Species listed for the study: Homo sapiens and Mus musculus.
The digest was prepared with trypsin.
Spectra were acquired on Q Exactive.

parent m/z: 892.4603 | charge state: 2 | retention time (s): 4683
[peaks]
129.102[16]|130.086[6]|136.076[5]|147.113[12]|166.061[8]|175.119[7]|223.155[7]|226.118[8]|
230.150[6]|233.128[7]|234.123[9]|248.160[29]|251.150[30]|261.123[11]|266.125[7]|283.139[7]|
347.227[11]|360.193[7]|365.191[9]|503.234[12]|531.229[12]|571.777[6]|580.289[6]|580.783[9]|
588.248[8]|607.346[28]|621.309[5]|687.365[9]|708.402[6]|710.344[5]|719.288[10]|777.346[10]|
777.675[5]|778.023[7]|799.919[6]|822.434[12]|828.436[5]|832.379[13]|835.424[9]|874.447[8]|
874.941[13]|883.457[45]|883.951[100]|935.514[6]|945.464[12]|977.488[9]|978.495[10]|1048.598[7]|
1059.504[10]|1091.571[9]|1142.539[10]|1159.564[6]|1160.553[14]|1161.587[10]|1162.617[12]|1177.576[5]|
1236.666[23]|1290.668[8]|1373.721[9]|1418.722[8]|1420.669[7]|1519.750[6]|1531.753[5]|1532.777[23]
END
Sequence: QGPQHGMLINTPYVTK
P(correct): 99%
Share of listed intensity explained: 67%
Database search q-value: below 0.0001
Source protein: Acetyl-CoA carboxylase 2 (ACACB, O00763)
Residues: 1684-1699
Protein's organism: Homo sapiens
Measured neutral mass: 1782.906 Da
Fragment assignments:
mz,ion
883.951,precursor-17^2
883.457,precursor-18^2
248.160,y2
607.346,y5
1236.666,y11
129.102,y1-18
1160.553,b11-17
832.379,b8-17
1162.617,y10-17
531.229,b5-17
822.434,y7
945.464,b9-17
147.113,y1
261.123,internal PY
347.227,y3
1059.504,b10-17
719.288,b7-17
580.783,b11-17^2
687.365,y12^2
1373.721,y12
588.248,b6-17
226.118,internal PQ
283.139,b3
1420.669,b13-17
233.128,internal PY-28
360.193,internal PYV
266.125,internal QH
1048.598,y9
799.919,y14^2
230.150,y2-18
580.289,b11-18^2
130.086,y1-17
1159.564,b11-18
935.514,y8
828.436,y15^2
710.344,b13-18^2
136.076,immonium Y
1177.576,b11